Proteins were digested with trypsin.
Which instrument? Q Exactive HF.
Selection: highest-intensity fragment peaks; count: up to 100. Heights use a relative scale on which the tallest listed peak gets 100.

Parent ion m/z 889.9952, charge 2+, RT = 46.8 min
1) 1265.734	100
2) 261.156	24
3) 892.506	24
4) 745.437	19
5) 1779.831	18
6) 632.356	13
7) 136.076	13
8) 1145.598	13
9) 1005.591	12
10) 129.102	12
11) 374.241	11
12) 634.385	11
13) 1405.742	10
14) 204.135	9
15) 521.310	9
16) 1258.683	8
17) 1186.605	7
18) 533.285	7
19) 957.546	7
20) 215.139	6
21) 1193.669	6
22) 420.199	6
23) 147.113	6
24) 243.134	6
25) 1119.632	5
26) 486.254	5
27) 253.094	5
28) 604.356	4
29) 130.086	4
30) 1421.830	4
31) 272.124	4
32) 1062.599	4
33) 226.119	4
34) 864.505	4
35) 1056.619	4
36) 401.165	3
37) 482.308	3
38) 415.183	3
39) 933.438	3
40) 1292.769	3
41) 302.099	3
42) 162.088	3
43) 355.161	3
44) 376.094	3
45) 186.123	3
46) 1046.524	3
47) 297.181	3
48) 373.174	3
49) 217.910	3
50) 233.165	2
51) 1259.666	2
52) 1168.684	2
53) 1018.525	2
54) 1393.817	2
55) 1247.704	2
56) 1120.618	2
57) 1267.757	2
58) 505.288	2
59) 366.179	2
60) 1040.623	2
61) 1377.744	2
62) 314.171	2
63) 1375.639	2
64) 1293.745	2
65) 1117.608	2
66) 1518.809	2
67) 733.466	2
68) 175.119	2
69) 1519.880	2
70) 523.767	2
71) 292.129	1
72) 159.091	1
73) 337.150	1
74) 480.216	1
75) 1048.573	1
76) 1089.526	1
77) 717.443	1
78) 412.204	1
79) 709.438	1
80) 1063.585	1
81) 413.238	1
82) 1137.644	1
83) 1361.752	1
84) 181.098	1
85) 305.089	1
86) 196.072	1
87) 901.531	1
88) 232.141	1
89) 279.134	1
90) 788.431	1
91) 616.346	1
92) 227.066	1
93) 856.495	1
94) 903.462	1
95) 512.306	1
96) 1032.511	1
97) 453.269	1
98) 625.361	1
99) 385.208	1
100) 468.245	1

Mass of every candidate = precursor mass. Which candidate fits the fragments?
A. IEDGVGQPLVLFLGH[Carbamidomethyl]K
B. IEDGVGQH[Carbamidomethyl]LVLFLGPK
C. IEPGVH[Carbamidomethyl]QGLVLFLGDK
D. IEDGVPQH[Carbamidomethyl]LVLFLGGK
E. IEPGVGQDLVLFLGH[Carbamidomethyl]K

Answer: D
Matched b and y ion counts: 5 for A, 5 for B, 2 for C, 21 for D and 2 for E.

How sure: high, 90%
Annotation: y1-H2O at 129.102, y1-NH3 at 130.086, y1 at 147.113, y2-H2O at 186.123, y2 at 204.135, a2 at 215.139, int(PQ) at 226.119, b2 at 243.134, y3 at 261.156, int(DGV) at 272.124, int(EDG) at 302.099, y4 at 374.241, int(EDGV) at 401.165, b4 at 415.183, int(PQH[Carbamidomethyl]) at 420.199, y9-NH3^2 at 512.306, y5 at 521.310, b9^2 at 523.767, int(PQH[Carbamidomethyl]L) at 533.285, int(PQH[Carbamidomethyl]LV) at 632.356, y6 at 634.385, y7 at 733.466, int(PQH[Carbamidomethyl]LVL) at 745.437, b14^2 at 788.431, b8 at 933.438, a9 at 1018.525, y9 at 1040.623, b9 at 1046.524, a10 at 1117.608, b10 at 1145.598, y10 at 1168.684, b11 at 1258.683, y11 at 1265.734, a12 at 1377.744, b12 at 1405.742, y13 at 1421.830, b13 at 1518.809